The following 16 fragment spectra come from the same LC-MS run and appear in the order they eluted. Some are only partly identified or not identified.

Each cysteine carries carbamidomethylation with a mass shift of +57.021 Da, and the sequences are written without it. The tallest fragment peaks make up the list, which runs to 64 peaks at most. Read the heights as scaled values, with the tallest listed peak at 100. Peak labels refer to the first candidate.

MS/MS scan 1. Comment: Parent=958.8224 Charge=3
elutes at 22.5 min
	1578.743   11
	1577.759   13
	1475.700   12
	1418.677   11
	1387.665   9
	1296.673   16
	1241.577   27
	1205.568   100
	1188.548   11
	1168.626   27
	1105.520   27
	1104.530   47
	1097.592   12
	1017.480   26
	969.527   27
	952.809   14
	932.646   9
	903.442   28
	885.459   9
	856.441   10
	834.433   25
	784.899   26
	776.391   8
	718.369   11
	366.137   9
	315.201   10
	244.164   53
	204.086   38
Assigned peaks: 244.164 [y(2)]; 315.201 [y(3)]; 718.369 [y(7)]; 776.391 [b(15)-17(2+)]; 784.899 [b(15)(2+)]; 834.433 [b(16)(2+)]; 856.441 [b(8)]; 903.442 [y(9)]; 969.527 [b(9)]; 1017.480 [y(10)]; 1097.592 [b(10)]; 1104.530 [y(11)]; 1168.626 [b(11)]; 1188.548 [y(12)-17]; 1205.568 [y(12)]; 1296.673 [b(12)]; 1418.677 [y(14)]; 1475.700 [y(15)]
Best match: AKKEQEAALQAQTGNVTSNGQTNSTAPK picked at isotope +2 (prob. 0.99)
Bonds covered: 15 of 27
Protein: Eukaryotic translation initiation factor 2A (A0A7M6UUZ8)

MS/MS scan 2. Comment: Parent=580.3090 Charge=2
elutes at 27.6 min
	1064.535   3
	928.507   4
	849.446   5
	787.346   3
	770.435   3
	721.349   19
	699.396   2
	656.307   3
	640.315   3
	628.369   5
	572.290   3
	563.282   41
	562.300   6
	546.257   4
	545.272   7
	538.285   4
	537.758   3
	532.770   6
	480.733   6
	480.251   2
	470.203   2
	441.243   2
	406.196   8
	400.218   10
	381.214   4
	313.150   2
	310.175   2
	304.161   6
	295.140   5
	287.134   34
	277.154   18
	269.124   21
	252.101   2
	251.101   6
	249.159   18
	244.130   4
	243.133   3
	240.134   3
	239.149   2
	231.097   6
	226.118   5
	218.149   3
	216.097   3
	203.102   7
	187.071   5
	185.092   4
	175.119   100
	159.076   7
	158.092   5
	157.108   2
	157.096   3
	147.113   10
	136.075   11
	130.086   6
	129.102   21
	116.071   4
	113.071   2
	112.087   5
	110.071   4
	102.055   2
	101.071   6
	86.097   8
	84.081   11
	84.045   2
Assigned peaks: 84.045 [immonium E-18]; 84.081 [immonium K-17]; 86.097 [immonium L/I]; 102.055 [immonium E]; 129.102 [y(1)-18]; 130.086 [y(1)-17]; 147.113 [y(1)]; 203.102 [a(2)]; 218.149 [y(2)]; 231.097 [b(2)]; 628.369 [y(6)]; 699.396 [y(7)]; 770.435 [y(8)]; 928.507 [y(10)]
Best match: TESAAAPELAAK picked at isotope +1 (prob. 0.80)

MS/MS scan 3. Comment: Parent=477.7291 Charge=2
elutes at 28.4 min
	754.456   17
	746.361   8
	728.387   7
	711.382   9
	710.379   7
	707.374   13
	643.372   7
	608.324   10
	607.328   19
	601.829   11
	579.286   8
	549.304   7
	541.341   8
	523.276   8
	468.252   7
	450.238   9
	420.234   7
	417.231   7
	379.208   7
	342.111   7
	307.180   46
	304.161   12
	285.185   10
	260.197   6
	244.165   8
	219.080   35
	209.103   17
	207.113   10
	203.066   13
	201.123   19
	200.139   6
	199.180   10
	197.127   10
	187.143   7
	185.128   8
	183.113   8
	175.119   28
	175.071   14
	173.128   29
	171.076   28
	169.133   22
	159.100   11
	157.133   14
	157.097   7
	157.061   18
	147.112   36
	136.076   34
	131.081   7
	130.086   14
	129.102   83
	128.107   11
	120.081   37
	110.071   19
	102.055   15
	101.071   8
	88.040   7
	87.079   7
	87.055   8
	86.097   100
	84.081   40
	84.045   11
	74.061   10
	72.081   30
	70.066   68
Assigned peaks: 72.081 [immonium V]; 74.061 [immonium T]; 84.081 [immonium K-17]; 88.040 [a(1)]; 129.102 [y(1)-18]; 130.086 [y(1)-17]; 147.112 [y(1)]; 219.080 [a(2)]; 450.238 [y(4)]; 549.304 [y(5)]; 707.374 [y(7)]
Best match: DMGTVVM(+15.99)GK picked at isotope +1 (prob. 0.70)

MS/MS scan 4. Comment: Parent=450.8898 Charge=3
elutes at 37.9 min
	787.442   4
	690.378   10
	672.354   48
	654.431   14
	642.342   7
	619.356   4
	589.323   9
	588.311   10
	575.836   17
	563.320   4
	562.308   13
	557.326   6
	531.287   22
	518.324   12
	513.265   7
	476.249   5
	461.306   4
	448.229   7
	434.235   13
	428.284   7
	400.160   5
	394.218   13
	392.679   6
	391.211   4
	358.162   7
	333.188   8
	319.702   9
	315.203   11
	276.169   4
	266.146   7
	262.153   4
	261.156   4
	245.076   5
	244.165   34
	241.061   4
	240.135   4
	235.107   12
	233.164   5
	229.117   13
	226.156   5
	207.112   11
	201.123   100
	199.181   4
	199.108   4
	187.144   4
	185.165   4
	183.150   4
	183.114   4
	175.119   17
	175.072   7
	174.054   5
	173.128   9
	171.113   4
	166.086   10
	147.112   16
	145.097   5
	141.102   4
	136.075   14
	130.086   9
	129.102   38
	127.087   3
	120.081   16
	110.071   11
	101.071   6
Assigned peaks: 120.081 [immonium F]; 175.119 [y(1)]; 207.112 [a(2)]; 235.107 [b(2)]; 262.153 [y(2)]; 266.146 [y(5)(2+)]; 333.188 [y(3)]; 391.211 [b(3)]; 434.235 [y(4)]; 448.229 [b(4)]; 531.287 [y(5)]; 588.311 [y(6)]
Best match: SFRGPW(+31.99)GPTASR (prob. 0.85)
Bonds covered: 9 of 11

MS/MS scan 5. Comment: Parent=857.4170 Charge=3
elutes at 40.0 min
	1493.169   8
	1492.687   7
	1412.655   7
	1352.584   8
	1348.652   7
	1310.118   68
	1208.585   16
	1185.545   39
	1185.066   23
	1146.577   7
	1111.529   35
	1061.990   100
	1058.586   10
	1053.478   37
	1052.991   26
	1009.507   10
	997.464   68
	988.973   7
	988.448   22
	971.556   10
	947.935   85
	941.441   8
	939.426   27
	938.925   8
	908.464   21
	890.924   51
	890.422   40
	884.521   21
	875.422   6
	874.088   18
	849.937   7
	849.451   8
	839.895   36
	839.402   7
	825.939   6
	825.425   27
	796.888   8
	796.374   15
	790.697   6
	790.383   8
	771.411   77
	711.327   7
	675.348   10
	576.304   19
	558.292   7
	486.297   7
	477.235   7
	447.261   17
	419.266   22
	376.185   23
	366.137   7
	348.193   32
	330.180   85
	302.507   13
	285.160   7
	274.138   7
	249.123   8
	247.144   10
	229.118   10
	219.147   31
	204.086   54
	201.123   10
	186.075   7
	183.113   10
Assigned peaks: 183.113 [b(2)-18]; 201.123 [b(2)]; 219.147 [internal-FV-28]; 229.118 [internal-VE]; 247.144 [internal-FV]; 249.123 [internal-TF]; 330.180 [b(3)-18]; 348.193 [b(3)]; 376.185 [internal-FVE]; 419.266 [a(4)]; 447.261 [b(4)]; 477.235 [internal-TFVE]; 558.292 [b(5)-18]; 576.304 [b(5)]; 771.411 [y(8)]; 790.383 [b(7)]; 796.374 [y(15)(2+)]; 839.895 [y(16)(2+)]; 890.422 [y(17)(2+)]; 890.924 [b(16)-18(2+)]; 908.464 [y(9)]; 938.925 [y(18)-18(2+)]; 939.426 [b(17)-18(2+)]; 947.935 [y(18)(2+)]; 988.448 [y(19)-18(2+)]; 988.973 [y(19)-17(2+)]; 997.464 [y(19)(2+)]; 1009.507 [y(10)]; 1052.991 [y(20)-18(2+)]; 1053.478 [y(20)-17(2+)]; 1061.990 [y(20)(2+)]; 1111.529 [y(21)(2+)]; 1146.577 [y(11)]; 1185.066 [y(22)(2+)]; 1348.652 [y(13)]
Best match: VTFVEVDTSNETTHTHPQGGSIGR picked at isotope +1 (prob. 0.99)
Bonds covered: 13 of 23

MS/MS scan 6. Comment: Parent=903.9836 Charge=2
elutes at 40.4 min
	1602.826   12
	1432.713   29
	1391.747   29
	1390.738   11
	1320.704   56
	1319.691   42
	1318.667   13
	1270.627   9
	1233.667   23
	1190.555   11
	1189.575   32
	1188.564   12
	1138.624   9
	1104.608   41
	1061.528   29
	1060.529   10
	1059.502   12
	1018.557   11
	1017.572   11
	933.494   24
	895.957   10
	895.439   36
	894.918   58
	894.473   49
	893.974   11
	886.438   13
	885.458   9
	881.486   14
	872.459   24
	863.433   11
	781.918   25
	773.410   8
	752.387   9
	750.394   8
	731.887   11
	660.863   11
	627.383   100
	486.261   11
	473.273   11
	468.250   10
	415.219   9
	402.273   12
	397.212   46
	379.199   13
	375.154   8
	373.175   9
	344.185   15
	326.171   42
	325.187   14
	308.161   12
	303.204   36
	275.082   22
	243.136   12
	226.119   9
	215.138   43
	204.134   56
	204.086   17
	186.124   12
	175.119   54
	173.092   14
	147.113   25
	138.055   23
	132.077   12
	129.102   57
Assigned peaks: 129.102 [y(1)-18]; 147.113 [y(1)]; 173.092 [internal-TA]; 186.124 [y(2)-18]; 204.134 [y(2)]; 215.138 [a(2)]; 226.119 [internal-PQ]; 243.136 [b(2)]; 303.204 [y(3)]; 325.187 [internal-PQV]; 326.171 [b(3)-18]; 344.185 [b(3)]; 397.212 [b(4)-18]; 402.273 [y(4)]; 415.219 [b(4)]; 468.250 [b(5)-18]; 486.261 [b(5)]; 627.383 [y(6)]; 773.410 [y(15)-17(2+)]; 781.918 [y(15)(2+)]; 893.974 [prec-18(2+)]; 894.473 [prec-17(2+)]; 1017.572 [y(9)]; 1104.608 [y(10)]; 1319.691 [y(12)]; 1320.704 [y(12)+i]; 1390.738 [y(13)]; 1391.747 [y(13)+i]
Best match: EITAASQSDFKPQVVGK picked at isotope +2 (prob. 0.99)
Bonds covered: 11 of 16

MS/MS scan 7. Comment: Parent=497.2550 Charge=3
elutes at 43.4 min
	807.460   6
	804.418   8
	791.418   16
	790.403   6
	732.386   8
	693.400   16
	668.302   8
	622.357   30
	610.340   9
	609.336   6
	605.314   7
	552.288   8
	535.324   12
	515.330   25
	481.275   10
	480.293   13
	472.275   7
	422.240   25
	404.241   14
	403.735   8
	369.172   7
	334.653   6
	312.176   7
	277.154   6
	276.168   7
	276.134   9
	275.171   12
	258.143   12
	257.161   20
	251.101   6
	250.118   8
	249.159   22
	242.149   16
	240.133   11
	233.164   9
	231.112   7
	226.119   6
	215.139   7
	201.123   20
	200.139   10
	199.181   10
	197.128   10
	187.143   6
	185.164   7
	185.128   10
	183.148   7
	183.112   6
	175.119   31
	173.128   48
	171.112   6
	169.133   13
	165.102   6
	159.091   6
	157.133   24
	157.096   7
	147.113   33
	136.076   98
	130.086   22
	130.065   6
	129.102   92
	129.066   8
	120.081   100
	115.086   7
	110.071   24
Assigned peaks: 120.081 [immonium F]; 129.102 [y(1)-18]; 130.086 [y(1)-17]; 136.076 [immonium Y]; 147.113 [y(1)]; 257.161 [y(2)-18]; 258.143 [y(2)-17]; 275.171 [y(2)]; 276.168 [b(2)]; 334.653 [b(5)(2+)]; 422.240 [y(3)]; 535.324 [y(4)]; 622.357 [y(5)]; 668.302 [b(5)]; 693.400 [y(6)]; 804.418 [y(7)-17]
Best match: FKNYDQASLFQK picked at isotope +1 (prob. 0.99)
Bonds covered: 8 of 11
Protein: E3 SUMO-protein ligase RanBP2 (100120774, A0A7M7H287)

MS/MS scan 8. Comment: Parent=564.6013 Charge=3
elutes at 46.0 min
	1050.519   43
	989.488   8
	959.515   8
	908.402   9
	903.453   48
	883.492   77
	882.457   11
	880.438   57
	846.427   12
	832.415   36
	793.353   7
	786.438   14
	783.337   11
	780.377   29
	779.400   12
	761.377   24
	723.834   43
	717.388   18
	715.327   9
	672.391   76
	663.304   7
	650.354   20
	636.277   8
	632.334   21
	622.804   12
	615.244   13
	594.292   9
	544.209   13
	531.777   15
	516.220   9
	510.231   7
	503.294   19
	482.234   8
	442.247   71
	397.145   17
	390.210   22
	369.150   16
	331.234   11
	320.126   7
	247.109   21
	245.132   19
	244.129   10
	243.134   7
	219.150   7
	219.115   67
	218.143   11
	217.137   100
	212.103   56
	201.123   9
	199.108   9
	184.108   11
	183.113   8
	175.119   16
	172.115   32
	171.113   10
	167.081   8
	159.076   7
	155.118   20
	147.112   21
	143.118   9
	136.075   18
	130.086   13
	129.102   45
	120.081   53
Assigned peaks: 120.081 [immonium F]; 175.119 [y(1)]; 217.137 [a(2)]; 245.132 [b(2)]; 390.210 [y(3)]; 397.145 [internal-SDGH]; 503.294 [y(4)]; 594.292 [y(10)(2+)]; 622.804 [y(11)(2+)]; 632.334 [y(5)]; 715.327 [y(13)-17(2+)]; 723.834 [y(13)(2+)]; 761.377 [y(6)]; 780.377 [y(14)(2+)]; 832.415 [y(7)]; 903.453 [y(8)]; 1050.519 [y(9)]
Best match: MLSDGHFAAEEISQR picked at isotope +1 (prob. 0.99)
Bonds covered: 12 of 14

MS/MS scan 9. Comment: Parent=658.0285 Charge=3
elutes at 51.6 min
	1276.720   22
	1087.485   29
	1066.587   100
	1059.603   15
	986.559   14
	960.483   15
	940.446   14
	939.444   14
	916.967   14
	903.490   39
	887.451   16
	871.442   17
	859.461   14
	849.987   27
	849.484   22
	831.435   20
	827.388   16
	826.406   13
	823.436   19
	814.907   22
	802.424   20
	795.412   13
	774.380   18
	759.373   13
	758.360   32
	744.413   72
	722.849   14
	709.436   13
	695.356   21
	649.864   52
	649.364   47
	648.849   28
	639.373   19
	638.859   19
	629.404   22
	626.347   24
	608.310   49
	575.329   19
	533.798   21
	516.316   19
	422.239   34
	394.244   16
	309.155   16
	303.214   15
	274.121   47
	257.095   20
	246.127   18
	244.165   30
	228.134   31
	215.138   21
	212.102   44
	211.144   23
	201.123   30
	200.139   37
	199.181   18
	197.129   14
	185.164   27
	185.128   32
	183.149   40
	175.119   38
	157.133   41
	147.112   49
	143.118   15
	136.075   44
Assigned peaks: 147.112 [y(1)]; 244.165 [y(2)]; 246.127 [a(2)]; 274.121 [b(2)]; 309.155 [internal-PNP]; 422.239 [internal-PLPN]; 533.798 [y(10)(2+)]; 626.347 [y(6)]; 638.859 [y(12)(2+)]; 695.356 [b(6)]; 744.413 [y(14)(2+)]; 849.484 [y(16)(2+)]; 849.987 [y(16)(2+)+i]; 1066.587 [y(10)]; 1276.720 [y(12)]
Best match: LCPLPNPIPTNKPGVEPK picked at isotope +1 (prob. 0.90)
Bonds covered: 7 of 17

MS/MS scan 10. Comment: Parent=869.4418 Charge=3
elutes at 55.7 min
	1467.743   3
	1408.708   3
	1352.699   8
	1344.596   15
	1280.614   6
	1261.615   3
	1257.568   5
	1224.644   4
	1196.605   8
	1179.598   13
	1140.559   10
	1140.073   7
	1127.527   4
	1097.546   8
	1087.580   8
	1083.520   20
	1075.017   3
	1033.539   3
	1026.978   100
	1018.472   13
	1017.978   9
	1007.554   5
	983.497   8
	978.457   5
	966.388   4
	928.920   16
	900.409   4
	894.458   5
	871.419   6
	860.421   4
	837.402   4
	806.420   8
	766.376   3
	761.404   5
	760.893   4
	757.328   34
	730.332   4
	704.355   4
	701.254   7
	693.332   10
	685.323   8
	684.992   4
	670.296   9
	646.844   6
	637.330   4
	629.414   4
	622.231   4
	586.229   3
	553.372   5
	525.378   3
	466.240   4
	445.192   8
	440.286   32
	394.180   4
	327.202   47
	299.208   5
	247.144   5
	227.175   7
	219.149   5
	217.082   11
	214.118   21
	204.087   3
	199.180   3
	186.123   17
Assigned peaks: 186.123 [a(2)]; 199.180 [internal-LL-28]; 214.118 [b(2)]; 227.175 [internal-LL]; 299.208 [a(3)]; 327.202 [b(3)]; 440.286 [b(4)]; 525.378 [a(5)]; 553.372 [b(5)]; 586.229 [internal-PVGCGD]; 629.414 [y(5)]; 900.409 [y(16)(2+)]; 928.920 [y(17)(2+)]; 978.457 [y(18)(2+)]; 1017.978 [y(19)-18(2+)]; 1018.472 [y(19)-17(2+)]; 1026.978 [y(19)(2+)]; 1075.017 [y(20)-17(2+)]; 1083.520 [y(20)(2+)]; 1087.580 [y(9)]; 1140.073 [y(21)(2+)]; 1196.605 [y(22)(2+)]; 1224.644 [y(10)]; 1352.699 [y(12)]; 1467.743 [y(13)]
Best match: NVLLLPVGCGDDGAHSQNEKLNVR picked at isotope +1 (prob. 0.99)
Bonds covered: 12 of 23
Protein: Peptidase M20 dimerisation domain-containing protein (A0A7M7HCK2)

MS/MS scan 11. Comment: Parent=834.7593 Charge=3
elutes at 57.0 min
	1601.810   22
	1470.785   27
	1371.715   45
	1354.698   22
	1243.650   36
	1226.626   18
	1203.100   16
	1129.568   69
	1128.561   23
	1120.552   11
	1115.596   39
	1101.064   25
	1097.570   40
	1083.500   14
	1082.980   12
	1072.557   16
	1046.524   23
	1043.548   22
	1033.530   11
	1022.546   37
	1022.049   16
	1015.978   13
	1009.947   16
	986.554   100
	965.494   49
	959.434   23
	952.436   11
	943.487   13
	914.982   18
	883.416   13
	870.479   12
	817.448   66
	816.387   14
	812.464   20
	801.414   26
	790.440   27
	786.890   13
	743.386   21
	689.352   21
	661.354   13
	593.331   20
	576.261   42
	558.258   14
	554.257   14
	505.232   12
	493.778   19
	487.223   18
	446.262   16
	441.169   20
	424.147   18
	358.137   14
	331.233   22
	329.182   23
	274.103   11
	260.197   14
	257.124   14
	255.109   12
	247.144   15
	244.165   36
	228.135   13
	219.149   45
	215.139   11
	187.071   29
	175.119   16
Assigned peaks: 187.071 [b(2)]; 215.139 [internal-TI]; 228.135 [internal-NI]; 244.165 [y(2)]; 257.124 [internal-QQ]; 329.182 [internal-ITN]; 358.137 [b(4)]; 441.169 [b(5)-18]; 493.778 [y(9)(2+)]; 554.257 [b(6)-18]; 790.440 [y(7)]; 801.414 [y(14)(2+)]; 883.416 [b(9)-17]; 914.982 [y(16)(2+)]; 965.494 [y(17)(2+)]; 986.554 [y(9)]; 1022.049 [y(18)(2+)]; 1022.546 [y(18)(2+)+i]; 1072.557 [y(19)(2+)]; 1097.570 [y(10)-18]; 1101.064 [y(20)(2+)]; 1115.596 [y(10)]; 1120.552 [b(21)-18(2+)]; 1129.568 [b(21)(2+)]; 1226.626 [y(11)-17]; 1243.650 [y(11)]; 1354.698 [y(12)-17]; 1371.715 [y(12)]; 1470.785 [y(13)]; 1601.810 [y(14)]
Best match: DANGTITNIMVQQEPVSETTKPK picked at isotope +1 (prob. 0.99)
Bonds covered: 14 of 22
Protein: glutamine--tRNA ligase (100123765, A0A7M7G9U5)

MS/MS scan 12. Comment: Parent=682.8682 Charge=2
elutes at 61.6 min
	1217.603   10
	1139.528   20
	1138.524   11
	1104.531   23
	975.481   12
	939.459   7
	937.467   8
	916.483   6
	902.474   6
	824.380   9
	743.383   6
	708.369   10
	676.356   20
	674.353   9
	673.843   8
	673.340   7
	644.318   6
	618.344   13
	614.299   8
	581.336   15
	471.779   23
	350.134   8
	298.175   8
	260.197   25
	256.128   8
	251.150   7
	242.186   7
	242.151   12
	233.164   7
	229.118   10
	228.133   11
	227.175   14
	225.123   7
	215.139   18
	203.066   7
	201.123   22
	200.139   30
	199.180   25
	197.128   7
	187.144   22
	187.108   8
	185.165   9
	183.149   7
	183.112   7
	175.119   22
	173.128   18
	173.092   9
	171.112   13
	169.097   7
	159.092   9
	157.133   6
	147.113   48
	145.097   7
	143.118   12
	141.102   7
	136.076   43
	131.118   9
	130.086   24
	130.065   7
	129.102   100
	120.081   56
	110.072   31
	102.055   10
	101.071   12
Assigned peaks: 102.055 [immonium E]; 120.081 [immonium F]; 129.102 [y(1)-18]; 130.086 [y(1)-17]; 147.113 [y(1)]; 203.066 [b(2)]; 242.186 [y(2)-18]; 260.197 [y(2)]; 350.134 [b(3)]; 581.336 [y(9)(2+)]; 975.481 [b(8)]; 1104.531 [b(9)]
Best match: SDFINRIEELK picked at isotope +1 (prob. 0.99)
Bonds covered: 5 of 10
Protein: Mesencephalic astrocyte-derived neurotrophic factor homolog (A0A7M7GE03)

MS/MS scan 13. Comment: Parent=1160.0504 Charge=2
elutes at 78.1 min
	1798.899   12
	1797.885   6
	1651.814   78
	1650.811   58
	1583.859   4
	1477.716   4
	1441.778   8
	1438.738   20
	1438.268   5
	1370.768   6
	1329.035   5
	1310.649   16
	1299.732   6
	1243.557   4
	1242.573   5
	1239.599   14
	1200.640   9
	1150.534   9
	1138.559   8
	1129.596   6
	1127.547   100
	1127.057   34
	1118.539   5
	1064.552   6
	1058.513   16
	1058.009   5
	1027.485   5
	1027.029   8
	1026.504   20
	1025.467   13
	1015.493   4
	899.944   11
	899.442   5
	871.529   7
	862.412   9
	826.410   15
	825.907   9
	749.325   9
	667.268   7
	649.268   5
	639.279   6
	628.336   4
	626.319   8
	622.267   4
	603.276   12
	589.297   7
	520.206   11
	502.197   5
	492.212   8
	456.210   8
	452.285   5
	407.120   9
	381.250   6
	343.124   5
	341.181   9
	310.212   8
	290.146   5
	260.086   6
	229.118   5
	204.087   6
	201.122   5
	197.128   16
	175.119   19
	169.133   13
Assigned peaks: 175.119 [y(1)]; 260.086 [b(3)]; 290.146 [y(2)]; 341.181 [internal-PDK]; 343.124 [b(4)-64]; 407.120 [b(4)]; 456.210 [b(5)-64]; 492.212 [a(5)]; 502.197 [b(5)-18]; 520.206 [b(5)]; 589.297 [y(5)]; 603.276 [b(6)-64]; 639.279 [a(6)]; 649.268 [b(6)-18]; 667.268 [b(6)]; 749.325 [y(6)]; 825.907 [y(14)(2+)]; 826.410 [y(14)(2+)+i]; 862.412 [y(7)]; 899.442 [y(15)(2+)]; 899.944 [y(15)(2+)+i]; 1025.467 [y(8)]; 1058.009 [y(18)(2+)]; 1058.513 [y(18)(2+)+i]; 1138.559 [y(9)]; 1150.534 [prec-17(2+)]; 1239.599 [y(10)]; 1310.649 [y(11)]; 1438.738 [y(12)]; 1650.811 [y(14)]; 1651.814 [y(14)+i]; 1797.885 [y(15)]; 1798.899 [y(15)+i]
Best match: SDGM(+15.99)LFPDKATLYICGIEDR picked at isotope +2 (prob. 0.99)
Bonds covered: 15 of 19

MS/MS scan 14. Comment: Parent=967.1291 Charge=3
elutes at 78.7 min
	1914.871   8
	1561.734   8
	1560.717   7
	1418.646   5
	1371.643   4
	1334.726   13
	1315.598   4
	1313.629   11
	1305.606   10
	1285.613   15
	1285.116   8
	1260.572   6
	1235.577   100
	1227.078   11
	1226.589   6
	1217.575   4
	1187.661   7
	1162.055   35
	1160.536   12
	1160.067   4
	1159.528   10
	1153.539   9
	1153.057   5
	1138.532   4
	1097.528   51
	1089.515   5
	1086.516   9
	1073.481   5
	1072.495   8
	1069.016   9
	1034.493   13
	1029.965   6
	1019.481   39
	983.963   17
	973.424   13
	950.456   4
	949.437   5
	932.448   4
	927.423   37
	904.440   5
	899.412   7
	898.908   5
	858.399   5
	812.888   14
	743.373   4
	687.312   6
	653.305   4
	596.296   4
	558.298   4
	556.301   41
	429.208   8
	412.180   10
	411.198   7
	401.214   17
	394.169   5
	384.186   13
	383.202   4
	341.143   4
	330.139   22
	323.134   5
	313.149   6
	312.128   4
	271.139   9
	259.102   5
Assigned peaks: 259.102 [internal-SNG]; 271.139 [internal-NGV]; 312.128 [b(4)-18]; 330.139 [b(4)]; 401.214 [a(5)]; 411.198 [b(5)-18]; 412.180 [b(5)-17]; 429.208 [b(5)]; 556.301 [y(4)]; 653.305 [y(11)(2+)]; 687.312 [b(7)-18]; 812.888 [y(13)(2+)]; 898.908 [y(15)(2+)]; 899.412 [y(15)(2+)+i]; 927.423 [y(16)(2+)]; 932.448 [b(10)]; 949.437 [y(7)]; 983.963 [y(17)(2+)]; 1019.481 [y(18)(2+)]; 1069.016 [y(19)(2+)]; 1097.528 [y(20)(2+)]; 1153.539 [y(21)-17(2+)]; 1162.055 [y(21)(2+)]; 1227.078 [y(22)-17(2+)]; 1235.577 [y(22)(2+)]; 1285.116 [y(23)(2+)]; 1285.613 [y(23)(2+)+i]; 1305.606 [y(11)]; 1313.629 [y(24)(2+)]
Best match: ASNGVFEGVAIGGDRYPGTTFMDHIMR picked at isotope +1 (prob. 0.99)
Bonds covered: 14 of 26
Protein: ATP-citrate synthase (100119651, A0A7M7H182)

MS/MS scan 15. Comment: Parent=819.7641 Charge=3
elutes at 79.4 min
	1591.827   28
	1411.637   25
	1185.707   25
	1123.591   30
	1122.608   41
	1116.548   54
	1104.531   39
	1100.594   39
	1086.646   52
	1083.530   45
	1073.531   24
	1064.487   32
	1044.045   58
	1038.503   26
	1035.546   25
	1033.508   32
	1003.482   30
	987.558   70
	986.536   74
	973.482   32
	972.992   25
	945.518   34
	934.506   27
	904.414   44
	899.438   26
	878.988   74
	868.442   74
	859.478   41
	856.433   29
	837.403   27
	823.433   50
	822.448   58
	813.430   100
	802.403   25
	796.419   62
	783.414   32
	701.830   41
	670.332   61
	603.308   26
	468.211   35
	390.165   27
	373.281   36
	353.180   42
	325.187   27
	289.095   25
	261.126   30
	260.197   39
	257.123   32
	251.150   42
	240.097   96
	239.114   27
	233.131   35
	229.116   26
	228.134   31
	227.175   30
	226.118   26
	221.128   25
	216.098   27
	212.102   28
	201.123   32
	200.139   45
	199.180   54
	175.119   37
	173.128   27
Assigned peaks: 173.128 [internal-TV-28]; 199.180 [internal-LL-28]; 200.139 [internal-LN-28]; 201.123 [internal-TV]; 216.098 [internal-SQ]; 227.175 [internal-LL]; 228.134 [internal-LN]; 229.116 [internal-LD]; 239.114 [b(2)-18]; 240.097 [b(2)-17]; 257.123 [b(2)]; 260.197 [y(2)]; 353.180 [b(3)-17]; 373.281 [y(3)]; 468.211 [b(4)-17]; 813.430 [prec-18(3+)]; 822.448 [y(14)(2+)]; 859.478 [y(7)]; 878.988 [y(15)(2+)]; 934.506 [y(16)-17(2+)]; 986.536 [y(17)(2+)]; 1033.508 [b(18)-18(2+)]; 1044.045 [y(18)(2+)]; 1086.646 [y(9)]; 1100.594 [y(19)(2+)]; 1185.707 [y(10)]
Best match: QQLDSQLNENTVVKEELDLLK picked at isotope +1 (prob. 0.95)
Bonds covered: 10 of 20
Protein: Probable prefoldin subunit 6 (100118518, K7JB93)

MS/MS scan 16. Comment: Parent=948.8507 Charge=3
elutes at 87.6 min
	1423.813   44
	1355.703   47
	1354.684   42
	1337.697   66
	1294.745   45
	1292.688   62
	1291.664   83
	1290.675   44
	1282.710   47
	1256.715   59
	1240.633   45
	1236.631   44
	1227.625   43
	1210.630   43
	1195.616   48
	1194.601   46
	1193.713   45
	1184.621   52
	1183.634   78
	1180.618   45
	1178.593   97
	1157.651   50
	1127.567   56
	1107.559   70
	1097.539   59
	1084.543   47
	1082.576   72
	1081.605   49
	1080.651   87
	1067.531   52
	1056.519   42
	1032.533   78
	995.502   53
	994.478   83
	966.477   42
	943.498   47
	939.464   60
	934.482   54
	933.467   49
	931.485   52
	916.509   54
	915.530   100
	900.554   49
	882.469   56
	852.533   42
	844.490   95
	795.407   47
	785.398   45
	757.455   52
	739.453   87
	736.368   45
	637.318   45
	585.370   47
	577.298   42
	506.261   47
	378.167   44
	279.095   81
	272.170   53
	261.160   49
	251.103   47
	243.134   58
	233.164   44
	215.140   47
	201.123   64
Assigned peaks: 585.370 [y(6)-17]; 637.318 [b(6)]; 739.453 [y(7)]; 852.533 [y(8)]; 882.469 [b(16)(2+)]; 966.477 [a(9)]; 994.478 [b(9)]; 1080.651 [y(10)]; 1107.559 [b(10)]; 1178.593 [b(11)]; 1193.713 [y(11)]; 1227.625 [b(23)-17(2+)]; 1291.664 [b(12)]; 1292.688 [b(24)(2+)]; 1423.813 [y(13)]
Best match: AIEVSHWGNIAIEETIDLLHTGALLK picked at isotope +1 (prob. 0.85)
Bonds covered: 11 of 25
Protein: Dolichyl-diphosphooligosaccharide--protein glycosyltransferase subunit 1 (100116460, A0A7M7J4Z7)

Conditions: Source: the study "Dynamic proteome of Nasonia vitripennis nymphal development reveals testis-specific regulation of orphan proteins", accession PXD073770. Sample species: Nasonia vitripennis. The enzyme used for digestion was trypsin. Instrument | Q Exactive HF.